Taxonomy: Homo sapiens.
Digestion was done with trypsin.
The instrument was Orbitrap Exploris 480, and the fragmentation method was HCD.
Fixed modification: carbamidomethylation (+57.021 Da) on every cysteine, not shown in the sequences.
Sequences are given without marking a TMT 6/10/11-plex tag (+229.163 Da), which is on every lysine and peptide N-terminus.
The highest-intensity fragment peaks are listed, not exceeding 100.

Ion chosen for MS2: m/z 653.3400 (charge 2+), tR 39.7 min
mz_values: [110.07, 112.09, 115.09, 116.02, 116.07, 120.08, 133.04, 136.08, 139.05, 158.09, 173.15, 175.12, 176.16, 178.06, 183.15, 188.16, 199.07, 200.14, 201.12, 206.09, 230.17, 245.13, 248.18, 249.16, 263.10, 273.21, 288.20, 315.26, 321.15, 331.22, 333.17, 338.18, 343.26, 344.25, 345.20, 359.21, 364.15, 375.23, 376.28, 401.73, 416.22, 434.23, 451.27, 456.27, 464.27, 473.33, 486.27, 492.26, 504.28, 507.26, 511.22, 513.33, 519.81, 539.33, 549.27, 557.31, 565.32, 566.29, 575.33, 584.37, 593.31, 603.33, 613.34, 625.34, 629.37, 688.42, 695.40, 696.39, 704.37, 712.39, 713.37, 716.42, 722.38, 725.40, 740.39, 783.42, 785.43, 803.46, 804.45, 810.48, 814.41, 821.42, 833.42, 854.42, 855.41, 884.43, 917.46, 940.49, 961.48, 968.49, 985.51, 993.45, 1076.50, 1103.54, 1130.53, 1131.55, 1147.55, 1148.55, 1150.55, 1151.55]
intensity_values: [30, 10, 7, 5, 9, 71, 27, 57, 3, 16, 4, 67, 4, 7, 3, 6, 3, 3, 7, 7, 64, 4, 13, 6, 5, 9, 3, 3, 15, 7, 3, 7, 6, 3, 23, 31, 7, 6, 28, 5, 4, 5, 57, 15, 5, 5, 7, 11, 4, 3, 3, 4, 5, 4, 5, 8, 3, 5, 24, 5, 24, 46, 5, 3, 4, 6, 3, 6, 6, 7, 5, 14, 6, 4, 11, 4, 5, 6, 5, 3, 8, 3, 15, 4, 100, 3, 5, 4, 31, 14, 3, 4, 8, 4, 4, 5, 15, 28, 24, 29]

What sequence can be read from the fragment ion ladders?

The neutral mass of the precursor (m/z 653.3400, 2+) is 1304.665 Da.

y series read C-terminus first; origin at water plus a proton (19.018):
y1 175.12: +156.10 = R
y2 338.18: +163.06 = Y
y3 451.27: +113.09 = L/I
y4 566.29: +115.02 = D
y6 814.41: +248.12 = tentatively F + T, order unknown
y7 961.48: +147.07 = F
Delta mass, final y ion to intact peptide (MH+): 344.19 = D with the terminal +229.16

Reading from the N-terminal end, the b series starts at a proton (1.007):
b1 345.20: +344.19 = D with the terminal +229.16
b2 492.26: +147.06 = F
b3 593.31: +101.05 = T
b4 740.39: +147.08 = F
b5 855.41: +115.02 = D
b6 968.49: +113.08 = L/I
b7 1131.55: +163.06 = Y
MH+ minus water minus the last b ion: 156.11 = R

For the matched peptide, DFTFDLYR, the calculated mass is 1304.660 Da. The mass differences alone cannot distinguish L from I.

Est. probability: 99%
Assigned peaks: b5 = 855.41, imm(F) = 120.08, y1 = 175.12, whole tag = 230.17, y3 = 451.27, imm(Y) = 136.08, y7 = 961.48, b3 = 593.31, b1 = 345.20, y1-NH3 = 158.09, y2-NH3 = 321.15, b6 = 968.49, b4 = 740.39, b2 = 492.26, imm(R-NH3) = 112.09, y6 = 814.41, a4 = 712.39, int. TFD = 364.15, y2 = 338.18, a2 = 464.27, y4-NH3 = 549.27, b7 = 1131.55, int. FD = 263.10, y4 = 566.29, int. FTFD = 511.22, a3 = 565.32